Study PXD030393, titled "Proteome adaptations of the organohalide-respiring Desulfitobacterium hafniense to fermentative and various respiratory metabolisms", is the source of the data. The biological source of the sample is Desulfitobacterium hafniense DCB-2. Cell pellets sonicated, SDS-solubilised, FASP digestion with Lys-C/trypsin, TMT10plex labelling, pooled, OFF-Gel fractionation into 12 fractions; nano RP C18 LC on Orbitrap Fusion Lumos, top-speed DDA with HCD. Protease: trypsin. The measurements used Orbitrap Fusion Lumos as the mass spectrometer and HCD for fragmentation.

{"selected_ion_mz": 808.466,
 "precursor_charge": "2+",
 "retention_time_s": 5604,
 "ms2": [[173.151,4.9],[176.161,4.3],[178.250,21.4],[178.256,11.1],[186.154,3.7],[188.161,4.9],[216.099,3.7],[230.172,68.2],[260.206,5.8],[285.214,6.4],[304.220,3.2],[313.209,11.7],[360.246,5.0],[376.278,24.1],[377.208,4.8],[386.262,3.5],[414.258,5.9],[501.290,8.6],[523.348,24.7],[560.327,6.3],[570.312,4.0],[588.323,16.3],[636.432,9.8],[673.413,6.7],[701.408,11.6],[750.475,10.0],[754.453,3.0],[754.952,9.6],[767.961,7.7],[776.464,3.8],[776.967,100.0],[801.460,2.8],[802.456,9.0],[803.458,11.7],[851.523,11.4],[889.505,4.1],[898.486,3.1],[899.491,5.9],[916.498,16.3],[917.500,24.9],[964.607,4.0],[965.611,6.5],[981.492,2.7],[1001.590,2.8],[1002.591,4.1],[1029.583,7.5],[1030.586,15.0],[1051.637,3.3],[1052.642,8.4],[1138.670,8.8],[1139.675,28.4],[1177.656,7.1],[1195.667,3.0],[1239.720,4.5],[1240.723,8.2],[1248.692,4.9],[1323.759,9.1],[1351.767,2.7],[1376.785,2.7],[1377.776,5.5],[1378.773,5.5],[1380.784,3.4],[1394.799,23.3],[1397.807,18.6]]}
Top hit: [TMT6plex]-M[Oxidation]TSSLTNIFK[TMT6plex]
Probability: 0.99
Next best: none close
PTMs: a TMT 6/10/11-plex tag on the N-terminus, oxidation on M1 and a TMT 6/10/11-plex tag on K10
Elemental formula: C66[13C]8H124N14[15N]2O21S
Calculated monoisotopic mass: 1614.9057 Da
Explained intensity: 36%
Bond coverage: 9 of 9
Species: Desulfitobacterium hafniense
Precursor neutral mass: 1614.917 Da
Order not shown by the fragments: none
Interpreted peaks:
m/z 230.172: intact tag
m/z 376.278: y1
m/z 377.208: b1
m/z 414.258: b2-CH4SO
m/z 501.290: b3-CH4SO
m/z 523.348: y2
m/z 588.323: b4-CH4SO
m/z 636.432: y3
m/z 701.408: b5-CH4SO
m/z 750.475: y4
m/z 776.464: precursor-CH4SO++
m/z 802.456: b6-CH4SO
m/z 851.523: y5
m/z 916.498: b7-CH4SO
m/z 964.607: y6
m/z 1029.583: b8-CH4SO
m/z 1051.637: y7
m/z 1138.670: y8
m/z 1239.720: y9